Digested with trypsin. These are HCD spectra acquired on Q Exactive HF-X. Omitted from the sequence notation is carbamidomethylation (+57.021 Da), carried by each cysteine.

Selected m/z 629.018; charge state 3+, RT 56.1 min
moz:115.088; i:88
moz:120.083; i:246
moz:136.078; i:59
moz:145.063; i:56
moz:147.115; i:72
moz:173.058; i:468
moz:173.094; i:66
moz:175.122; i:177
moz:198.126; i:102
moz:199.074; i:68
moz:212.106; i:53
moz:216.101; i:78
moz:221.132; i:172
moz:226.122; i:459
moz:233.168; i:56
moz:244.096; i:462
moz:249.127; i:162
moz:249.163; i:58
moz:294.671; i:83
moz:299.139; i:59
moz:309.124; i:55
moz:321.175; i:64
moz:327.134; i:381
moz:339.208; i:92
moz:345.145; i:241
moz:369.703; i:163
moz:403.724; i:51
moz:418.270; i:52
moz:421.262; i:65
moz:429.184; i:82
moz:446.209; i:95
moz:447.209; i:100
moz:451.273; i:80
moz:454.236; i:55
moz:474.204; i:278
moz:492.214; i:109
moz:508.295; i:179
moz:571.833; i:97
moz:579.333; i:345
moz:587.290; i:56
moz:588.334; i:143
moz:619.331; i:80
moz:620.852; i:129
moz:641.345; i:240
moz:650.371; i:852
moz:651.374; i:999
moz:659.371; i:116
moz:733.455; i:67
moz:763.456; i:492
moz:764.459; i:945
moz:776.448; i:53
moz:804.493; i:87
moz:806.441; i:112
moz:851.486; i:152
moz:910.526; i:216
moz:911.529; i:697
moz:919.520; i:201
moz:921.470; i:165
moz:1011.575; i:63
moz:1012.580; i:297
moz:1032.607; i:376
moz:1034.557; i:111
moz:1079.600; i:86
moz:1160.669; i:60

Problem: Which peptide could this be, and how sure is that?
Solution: TTRPNAPILDFAHYLR
Estimated confidence: almost certain
Next best: n/a

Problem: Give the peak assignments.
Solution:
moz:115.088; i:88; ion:?
moz:120.083; i:246; ion:imm(F)
moz:136.078; i:59; ion:imm(Y)
moz:145.063; i:56; ion:?
moz:147.115; i:72; ion:?
moz:173.058; i:468; ion:?
moz:173.094; i:66; ion:?
moz:175.122; i:177; ion:y(1)
moz:198.126; i:102; ion:?
moz:199.074; i:68; ion:?
moz:212.106; i:53; ion:?
moz:216.101; i:78; ion:?
moz:221.132; i:172; ion:?
moz:226.122; i:459; ion:?
moz:233.168; i:56; ion:?
moz:244.096; i:462; ion:?
moz:249.127; i:162; ion:?
moz:249.163; i:58; ion:?
moz:294.671; i:83; ion:y(4)^2
moz:299.139; i:59; ion:?
moz:309.124; i:55; ion:?
moz:321.175; i:64; ion:b(6)^2
moz:327.134; i:381; ion:?
moz:339.208; i:92; ion:?
moz:345.145; i:241; ion:?
moz:369.703; i:163; ion:b(7)^2
moz:403.724; i:51; ion:y(6)^2
moz:418.270; i:52; ion:?
moz:421.262; i:65; ion:?
moz:429.184; i:82; ion:?
moz:446.209; i:95; ion:?
moz:447.209; i:100; ion:?
moz:451.273; i:80; ion:y(3)
moz:454.236; i:55; ion:?
moz:474.204; i:278; ion:?
moz:492.214; i:109; ion:?
moz:508.295; i:179; ion:?
moz:571.833; i:97; ion:?
moz:579.333; i:345; ion:?
moz:587.290; i:56; ion:?
moz:588.334; i:143; ion:y(4)
moz:619.331; i:80; ion:?
moz:620.852; i:129; ion:?
moz:641.345; i:240; ion:b(6)
moz:650.371; i:852; ion:?
moz:651.374; i:999; ion:?
moz:659.371; i:116; ion:y(5)
moz:733.455; i:67; ion:?
moz:763.456; i:492; ion:?
moz:764.459; i:945; ion:?
moz:776.448; i:53; ion:?
moz:804.493; i:87; ion:?
moz:806.441; i:112; ion:y(6)
moz:851.486; i:152; ion:b(8)
moz:910.526; i:216; ion:?
moz:911.529; i:697; ion:?
moz:919.520; i:201; ion:?
moz:921.470; i:165; ion:y(7)
moz:1011.575; i:63; ion:?
moz:1012.580; i:297; ion:?
moz:1032.607; i:376; ion:?
moz:1034.557; i:111; ion:y(8)
moz:1079.600; i:86; ion:b(10)
moz:1160.669; i:60; ion:?